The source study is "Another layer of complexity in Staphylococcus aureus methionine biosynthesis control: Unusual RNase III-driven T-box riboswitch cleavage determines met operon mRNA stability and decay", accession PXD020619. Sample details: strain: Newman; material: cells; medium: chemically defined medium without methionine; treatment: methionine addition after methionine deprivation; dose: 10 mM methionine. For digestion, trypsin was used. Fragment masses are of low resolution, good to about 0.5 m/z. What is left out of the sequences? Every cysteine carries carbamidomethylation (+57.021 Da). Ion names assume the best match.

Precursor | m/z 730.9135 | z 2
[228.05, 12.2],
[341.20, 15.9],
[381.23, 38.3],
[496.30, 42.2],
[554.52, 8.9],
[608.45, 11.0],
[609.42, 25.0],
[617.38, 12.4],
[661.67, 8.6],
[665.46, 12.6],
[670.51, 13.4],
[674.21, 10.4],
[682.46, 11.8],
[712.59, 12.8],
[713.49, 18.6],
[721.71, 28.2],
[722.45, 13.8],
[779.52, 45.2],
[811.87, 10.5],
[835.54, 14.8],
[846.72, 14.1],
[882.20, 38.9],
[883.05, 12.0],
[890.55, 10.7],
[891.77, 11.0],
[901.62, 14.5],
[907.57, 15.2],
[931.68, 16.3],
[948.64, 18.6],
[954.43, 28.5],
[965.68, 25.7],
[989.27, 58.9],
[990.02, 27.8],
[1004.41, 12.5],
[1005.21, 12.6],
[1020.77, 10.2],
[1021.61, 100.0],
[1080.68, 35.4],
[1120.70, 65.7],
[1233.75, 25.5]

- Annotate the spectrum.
  1021.61 y9+; 1120.70 y10+; 779.52 y7+; 496.30 y4+; 381.23 y3+; 1080.68 b10+; 965.68 b9+; 1233.75 y11+; 609.42 y5+; 948.64 b9-NH3+; 341.20 b3+; 907.57 y8+; 835.54 b8-NH3+; 665.46 b6-NH3+; 617.38 y11++; 228.05 b2+; 682.46 b6+; 608.45 y11-H2O++; 890.55 y8-NH3+; 554.52 b5+

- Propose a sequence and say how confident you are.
  LNIVNQGLLDPEK[+8.0142]
Estimated probability: 99%